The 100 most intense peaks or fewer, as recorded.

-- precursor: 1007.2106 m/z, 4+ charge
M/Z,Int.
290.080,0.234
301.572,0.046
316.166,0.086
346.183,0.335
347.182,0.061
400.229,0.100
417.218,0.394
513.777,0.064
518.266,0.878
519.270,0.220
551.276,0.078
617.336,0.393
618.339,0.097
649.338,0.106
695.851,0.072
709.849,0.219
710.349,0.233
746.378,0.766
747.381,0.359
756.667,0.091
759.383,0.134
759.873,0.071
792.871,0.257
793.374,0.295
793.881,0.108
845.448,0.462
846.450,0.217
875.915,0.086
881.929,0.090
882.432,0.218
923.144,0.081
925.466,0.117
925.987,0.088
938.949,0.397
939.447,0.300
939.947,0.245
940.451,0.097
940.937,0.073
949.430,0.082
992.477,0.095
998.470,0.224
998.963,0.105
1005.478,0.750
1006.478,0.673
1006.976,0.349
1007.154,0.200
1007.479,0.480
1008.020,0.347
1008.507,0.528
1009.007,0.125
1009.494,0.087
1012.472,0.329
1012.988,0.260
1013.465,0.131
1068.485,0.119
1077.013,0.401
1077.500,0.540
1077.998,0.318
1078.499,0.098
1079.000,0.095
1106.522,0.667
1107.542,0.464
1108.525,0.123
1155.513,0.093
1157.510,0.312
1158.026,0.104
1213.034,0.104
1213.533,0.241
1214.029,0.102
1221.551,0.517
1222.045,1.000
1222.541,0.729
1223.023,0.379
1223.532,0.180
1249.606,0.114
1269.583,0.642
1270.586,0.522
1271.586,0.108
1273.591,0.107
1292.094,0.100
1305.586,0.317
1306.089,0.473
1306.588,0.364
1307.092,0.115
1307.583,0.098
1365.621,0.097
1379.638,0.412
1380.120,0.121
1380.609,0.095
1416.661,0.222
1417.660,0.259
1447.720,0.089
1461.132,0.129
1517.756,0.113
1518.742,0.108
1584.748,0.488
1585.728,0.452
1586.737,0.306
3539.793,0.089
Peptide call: GINQHVQNGYHGIVMNNFEC[Carbamidomethyl]EPAFYTC[Carbamidomethyl]VEVTAGNR (confidence 0.99)
PTMs: carbamidomethylation on C20 and carbamidomethylation on C27
Elemental formula: C173H257N51O55S3
Calculated mass: 4024.8043 Da
Precursor error: +2.2 ppm
Matched intensity: 64%
Cleavages seen: 19 of 34
Protein: Structural maintenance of chromosomes protein 3 (SMC3, Q9UQE7)
Location: 523-557
Species: Homo sapiens
Neutral mass: 4024.813 Da
Stretches of unproven order: G1-V6, Q7-G12, M15-N16, C20-E21, P22-A23, G33-R35
Explained peaks:
- 346.183: y3
- 417.218: y4
- 518.266: y5
- 617.336: y6
- 746.378: y7
- 845.448: y8
- 1005.478: y9
- 1106.522: y10
- 1269.583: y11
- 1416.661: y12
- 1584.748: y14
- 792.871: y14 2+
- 649.338: b6
- 1305.586: b12
- 709.849: b13 2+
- 1517.756: b14
- 759.383: b14 2+
- 881.929: b16 2+
- 938.949: b17 2+
- 1012.472: b18 2+
- 1077.013: b19 2+
- 1221.551: b21 2+
- 316.166: b6-H2O 2+
- 1068.485: b19-NH3 2+
- 1213.034: b21-NH3 2+
- 290.080: internal EC[Carbamidomethyl]
- 519.270: y5 M+1
- 618.339: y6 M+1
- 710.349: b13 2+ M+1
- 747.381: y7 M+1
- 793.374: y14 2+ M+1
- 793.881: y14 2+ M+2
- 846.450: y8 M+1
- 939.447: b17 2+ M+1
- 939.947: b17 2+ M+2
- 940.451: b17 2+ M+3
- 1006.478: y9 M+1
- 1007.479: y9 M+2
- 1213.533: b21-NH3 2+ M+1
- 1214.029: b21-NH3 2+ M+2
- 1222.045: b21 2+ M+1
- 1222.541: b21 2+ M+2
- 1270.586: y11 M+1
- 1271.586: y11 M+2
- 1306.588: b12 M+1
- 1307.583: b12 M+2
- 1417.660: y12 M+1

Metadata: The sample derives from Homo sapiens. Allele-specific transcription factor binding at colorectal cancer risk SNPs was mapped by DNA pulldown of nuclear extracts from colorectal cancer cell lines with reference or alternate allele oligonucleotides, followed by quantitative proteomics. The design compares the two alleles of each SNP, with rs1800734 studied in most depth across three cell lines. Sample details: strain: LoVo. The protease here was trypsin. The fragmentation method was HCD.